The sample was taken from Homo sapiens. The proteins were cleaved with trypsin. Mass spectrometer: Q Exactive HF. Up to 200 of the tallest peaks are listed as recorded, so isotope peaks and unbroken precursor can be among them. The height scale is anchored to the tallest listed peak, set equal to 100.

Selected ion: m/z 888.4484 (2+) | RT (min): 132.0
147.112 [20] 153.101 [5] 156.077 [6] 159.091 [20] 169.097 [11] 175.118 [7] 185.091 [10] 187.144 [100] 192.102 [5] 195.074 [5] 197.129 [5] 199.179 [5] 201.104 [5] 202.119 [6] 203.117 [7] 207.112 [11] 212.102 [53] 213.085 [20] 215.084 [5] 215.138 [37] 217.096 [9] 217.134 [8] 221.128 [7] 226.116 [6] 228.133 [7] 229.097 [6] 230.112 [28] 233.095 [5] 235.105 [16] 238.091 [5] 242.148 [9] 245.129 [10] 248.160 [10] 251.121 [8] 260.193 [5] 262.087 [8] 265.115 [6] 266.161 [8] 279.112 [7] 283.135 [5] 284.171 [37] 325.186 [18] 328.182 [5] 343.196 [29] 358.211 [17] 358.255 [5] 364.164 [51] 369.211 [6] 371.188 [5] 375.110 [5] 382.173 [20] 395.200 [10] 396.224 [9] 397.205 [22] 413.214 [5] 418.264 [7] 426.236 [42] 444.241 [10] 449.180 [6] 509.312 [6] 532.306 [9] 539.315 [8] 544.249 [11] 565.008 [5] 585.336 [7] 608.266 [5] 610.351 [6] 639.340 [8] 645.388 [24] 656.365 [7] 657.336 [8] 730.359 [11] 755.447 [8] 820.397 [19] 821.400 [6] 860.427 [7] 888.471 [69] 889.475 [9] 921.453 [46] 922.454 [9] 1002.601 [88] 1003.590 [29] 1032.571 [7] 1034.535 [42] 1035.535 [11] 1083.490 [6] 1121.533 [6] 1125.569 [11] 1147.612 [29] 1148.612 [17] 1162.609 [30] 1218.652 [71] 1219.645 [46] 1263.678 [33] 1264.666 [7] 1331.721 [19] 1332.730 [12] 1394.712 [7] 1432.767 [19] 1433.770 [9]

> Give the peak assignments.
* 147.11 = y1 +K
* 248.16 = y2 +T
* 418.26 = y4 +AV
* 532.31 = y5 +N
* 645.39 = y6 +L
* 1002.60 = y9 +PFI
* 1162.61 = y10 +C(+57.02)
* 1263.68 = y11 +T
* 1394.71 = y12 +M
* 235.11 = b2 +FS
* 382.17 = b3 +F
* 217.10 = b2-H2O
* 364.16 = b3-H2O
* 207.11 = a2
* 358.21 = internal-PFI
* 585.34 = internal-PFILN

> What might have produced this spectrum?
FSFMTC(+57.02)PFILNAVTK (confidence 0.99)